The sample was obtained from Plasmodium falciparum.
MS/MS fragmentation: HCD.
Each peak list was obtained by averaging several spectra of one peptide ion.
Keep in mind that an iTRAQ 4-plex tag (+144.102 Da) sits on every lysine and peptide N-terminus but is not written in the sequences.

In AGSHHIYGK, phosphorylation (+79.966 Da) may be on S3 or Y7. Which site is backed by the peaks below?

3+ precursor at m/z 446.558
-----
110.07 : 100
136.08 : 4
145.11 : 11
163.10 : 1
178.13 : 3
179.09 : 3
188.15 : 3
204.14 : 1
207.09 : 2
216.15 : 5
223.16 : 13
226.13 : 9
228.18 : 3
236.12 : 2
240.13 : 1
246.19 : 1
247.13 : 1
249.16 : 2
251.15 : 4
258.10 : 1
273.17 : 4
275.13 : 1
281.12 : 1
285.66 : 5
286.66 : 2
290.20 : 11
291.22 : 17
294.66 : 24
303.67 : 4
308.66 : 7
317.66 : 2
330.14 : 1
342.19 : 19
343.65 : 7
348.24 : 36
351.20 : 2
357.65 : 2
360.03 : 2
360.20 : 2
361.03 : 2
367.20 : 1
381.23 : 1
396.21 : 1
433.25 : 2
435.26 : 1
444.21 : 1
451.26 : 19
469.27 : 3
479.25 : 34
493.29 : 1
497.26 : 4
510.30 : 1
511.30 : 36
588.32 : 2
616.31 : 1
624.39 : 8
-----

Position of the modification: S3. Written out: AGS[Phospho]HHIYGK. The assignment to S3 agrees with b5++ at 357.65, y3 at 511.30 and y4 at 624.39, while the assignment to Y7 does not.

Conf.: confident, 99%
Peak identities: 110.07 Imm-H, 136.08 Imm-Y, 145.11 tag ion, 188.15 a1, 216.15 b1, 223.16 int HI-CO, 240.13 b4-H3PO4++, 247.13 int HH-CO, 251.15 int HI, 273.17 b2, 275.13 int HH, 291.22 y1, 308.66 b5-H3PO4++, 342.19 b3-H3PO4, 348.24 y2, 357.65 b5++, 381.23 y5++, 479.25 b4-H3PO4, 493.29 y3-H2O, 511.30 y3, 616.31 b5-H3PO4, 624.39 y4